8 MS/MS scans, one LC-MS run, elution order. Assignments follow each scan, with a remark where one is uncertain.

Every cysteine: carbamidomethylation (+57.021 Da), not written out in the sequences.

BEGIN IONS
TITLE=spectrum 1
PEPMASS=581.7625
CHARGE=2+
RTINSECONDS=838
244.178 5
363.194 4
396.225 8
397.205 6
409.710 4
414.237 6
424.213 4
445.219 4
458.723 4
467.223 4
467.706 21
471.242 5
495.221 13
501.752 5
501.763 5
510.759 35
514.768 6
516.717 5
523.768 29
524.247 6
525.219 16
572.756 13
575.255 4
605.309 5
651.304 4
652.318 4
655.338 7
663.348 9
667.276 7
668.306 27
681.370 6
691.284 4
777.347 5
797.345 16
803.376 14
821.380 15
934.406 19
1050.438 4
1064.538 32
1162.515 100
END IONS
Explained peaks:
y6	668.306
y7	797.345
y8	934.406
y8++	467.706
y9++	525.219
b4	495.221
y4-H3PO4	414.237
b8-H3PO4	821.380
a4	467.223
prec-H2O++	572.756
prec	1162.515
Sequence: LDHEGVTS[+79.9663]PK [highly likely, 85%] or LDHEGVT[+79.9663]SPK [less likely, 10%]
Too few site-determining ions to place the modification firmly.

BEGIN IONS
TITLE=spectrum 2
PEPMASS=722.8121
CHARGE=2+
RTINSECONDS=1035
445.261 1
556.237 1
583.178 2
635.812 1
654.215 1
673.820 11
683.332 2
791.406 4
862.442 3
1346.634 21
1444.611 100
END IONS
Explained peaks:
y7	791.406
y8	862.442
b5	583.178
b6	654.215
b6-H3PO4	556.237
prec-H3PO4++	673.820
prec	1444.611
Sequence: KGS[+79.9663]DDAPYSPTAR [about even, 60%]

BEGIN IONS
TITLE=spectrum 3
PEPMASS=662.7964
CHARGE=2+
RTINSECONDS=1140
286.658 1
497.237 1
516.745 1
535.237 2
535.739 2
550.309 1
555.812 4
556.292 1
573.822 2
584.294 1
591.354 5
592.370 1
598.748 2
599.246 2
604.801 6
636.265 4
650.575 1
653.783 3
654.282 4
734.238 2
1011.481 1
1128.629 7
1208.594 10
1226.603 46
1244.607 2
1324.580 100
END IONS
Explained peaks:
y5	591.354
b5	734.238
b5-H3PO4	636.265
b8-H3PO4++	497.237
prec-H2O++	653.783
prec-NH3++	654.282
prec	1324.580
Sequence: RRS[+79.9663]SS[+79.9663]PFLSK [less likely, 30%] or RRSS[+79.9663]S[+79.9663]PFLSK [less likely, 25%]
Too few site-determining ions to place the modification firmly.

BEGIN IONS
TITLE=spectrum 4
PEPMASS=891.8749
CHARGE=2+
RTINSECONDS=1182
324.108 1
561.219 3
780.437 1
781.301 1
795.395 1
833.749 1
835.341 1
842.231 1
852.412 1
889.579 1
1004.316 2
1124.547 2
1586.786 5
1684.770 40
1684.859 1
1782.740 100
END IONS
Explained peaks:
y7	780.437
y10	1124.547
b2	324.108
b5-H3PO4	561.219
prec	1782.740
Sequence: RS[+79.9663]PAS[+79.9663]PSCPSPVPQR [about even, 60%]

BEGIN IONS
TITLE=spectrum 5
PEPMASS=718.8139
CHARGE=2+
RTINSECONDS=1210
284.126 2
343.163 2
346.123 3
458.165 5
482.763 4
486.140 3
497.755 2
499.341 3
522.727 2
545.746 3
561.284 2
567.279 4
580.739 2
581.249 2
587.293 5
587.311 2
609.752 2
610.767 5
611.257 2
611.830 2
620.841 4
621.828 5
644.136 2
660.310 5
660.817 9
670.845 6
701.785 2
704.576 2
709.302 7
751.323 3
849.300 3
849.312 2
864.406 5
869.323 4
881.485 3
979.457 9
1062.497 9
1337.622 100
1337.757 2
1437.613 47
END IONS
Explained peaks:
y4	499.341
y8	979.457
y9++	580.739
b3	458.165
y7-H2O	864.406
y8-H3PO4	881.485
y9-H3PO4	1062.497
Sequence: YIT[+79.9663]PESS[+79.9663]PVRK [about even, 55%] or Y[+79.9663]ITPESS[+79.9663]PVRK [less likely, 20%] or YIT[+79.9663]PES[+79.9663]SPVRK [less likely, 10%]
Too few site-determining ions to place the modification firmly.

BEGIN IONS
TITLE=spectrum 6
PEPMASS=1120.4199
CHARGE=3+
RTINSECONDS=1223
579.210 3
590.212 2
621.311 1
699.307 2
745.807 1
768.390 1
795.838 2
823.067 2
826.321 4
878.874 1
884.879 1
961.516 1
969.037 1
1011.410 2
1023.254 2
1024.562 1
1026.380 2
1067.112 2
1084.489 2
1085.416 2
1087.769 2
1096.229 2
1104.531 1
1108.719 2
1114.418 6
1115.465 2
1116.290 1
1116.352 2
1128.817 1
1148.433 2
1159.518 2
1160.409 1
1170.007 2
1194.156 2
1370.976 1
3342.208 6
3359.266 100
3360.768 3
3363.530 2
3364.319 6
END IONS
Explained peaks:
y18++	1026.380
y20++	1148.433
b6	579.210
prec-H3PO4+++	1087.769
prec-H2O+++	1114.418
prec	3359.266
Sequence: GGTM[+15.9949]TDLDEQEDESMETTGKDEDENS[+79.9663]TGNK [less likely, 25%] or GGTM[+15.9949]TDLDEQEDESMETTGKDEDENST[+79.9663]GNK [less likely, 10%] or GGTM[+15.9949]TDLDEQEDES[+79.9663]METTGKDEDENSTGNK [less likely, 10%] or GGTM[+15.9949]TDLDEQEDESMET[+79.9663]TGKDEDENSTGNK [less likely, 5%]
Too few site-determining ions to place the modification firmly.

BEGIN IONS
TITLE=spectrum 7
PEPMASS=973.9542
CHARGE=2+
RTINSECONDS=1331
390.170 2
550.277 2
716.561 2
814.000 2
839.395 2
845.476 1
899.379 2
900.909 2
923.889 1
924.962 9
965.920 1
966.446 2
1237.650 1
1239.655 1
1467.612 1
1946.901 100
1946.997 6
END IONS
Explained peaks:
y8	845.476
y12	1237.650
b18++	900.909
prec-H3PO4++	924.962
prec	1946.901
Sequence: AAQGSQS[+79.9663]PTGHEGGTIQLK [about even, 45%] or AAQGS[+79.9663]QSPTGHEGGTIQLK [less likely, 15%]
Too few site-determining ions to place the modification firmly.

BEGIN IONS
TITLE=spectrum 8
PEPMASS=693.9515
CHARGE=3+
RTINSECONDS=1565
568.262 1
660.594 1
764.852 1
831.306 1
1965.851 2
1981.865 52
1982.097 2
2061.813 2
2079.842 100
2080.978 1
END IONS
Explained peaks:
y9++	568.262
b13++	831.306
prec	2079.842
Sequence: SRDDLY[+79.9663]DQDDSRDFPR [about even, 50%] or S[+79.9663]RDDLYDQDDSRDFPR [less likely, 10%]
Too few site-determining ions to place the modification firmly.

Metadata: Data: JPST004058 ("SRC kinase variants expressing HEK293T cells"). The sample originates from Homo sapiens. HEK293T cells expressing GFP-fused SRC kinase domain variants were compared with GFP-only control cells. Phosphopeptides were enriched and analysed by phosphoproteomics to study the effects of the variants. The sample: strain: HEK293T; material: cell lysate; extract: TiO2 phosphopeptide enrichment. The proteins underwent trypsin digestion.